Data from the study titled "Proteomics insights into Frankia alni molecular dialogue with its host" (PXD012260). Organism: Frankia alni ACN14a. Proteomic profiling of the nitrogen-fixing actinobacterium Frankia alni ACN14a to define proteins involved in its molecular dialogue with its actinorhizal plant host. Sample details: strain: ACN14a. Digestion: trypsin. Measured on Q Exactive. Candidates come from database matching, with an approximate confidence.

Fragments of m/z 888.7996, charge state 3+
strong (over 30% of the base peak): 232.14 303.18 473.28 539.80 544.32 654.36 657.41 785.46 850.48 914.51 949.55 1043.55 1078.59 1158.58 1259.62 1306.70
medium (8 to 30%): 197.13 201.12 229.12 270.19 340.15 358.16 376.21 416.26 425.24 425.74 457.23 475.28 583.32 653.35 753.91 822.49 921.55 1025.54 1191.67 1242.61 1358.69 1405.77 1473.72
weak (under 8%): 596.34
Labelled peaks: int PV 197.13; int VT 201.12; int VE 229.12; y2 232.14; b2 270.19; y3 303.18; int ELD-H2O 340.15; int ELD 358.16; b7²⁺ 376.21; y4 416.26; int PVVE 425.24; b8²⁺ 425.74; int VELD 457.23; y5 473.28; b9²⁺ 475.28; b10²⁺ 539.80; y6 544.32; b5 583.32; b11²⁺ 596.34; int PVVELD 653.35; b6 654.36; y7 657.41; b14²⁺ 753.91; y8 785.46; a8 822.49; b8 850.48; y9 914.51; a9 921.55; b9 949.55; y10-H2O 1025.54; y10 1043.55; b10 1078.59; y11 1158.58; b11 1191.67; y12 1259.62; b12 1306.70; y13 1358.69; b13 1405.77; y14 1473.72
Assignment: RLPSEAPVVELDVTDEEQLAGLAGR
Assignment confidence: 0.99
Molecular formula: C114H190N32O41 | Precursor mass error: +0.1 ppm | Intensity explained: 99% | Backbone bonds with an ion: 20 of 24 | Source protein: Enoyl-[acyl-carrier-protein] reductase [NADH] (NADH-dependent enoyl-ACP reductase) (FRAAL4522, Q0RH69) | Protein positions: 19-43 | Neutral mass: 2663.377 Da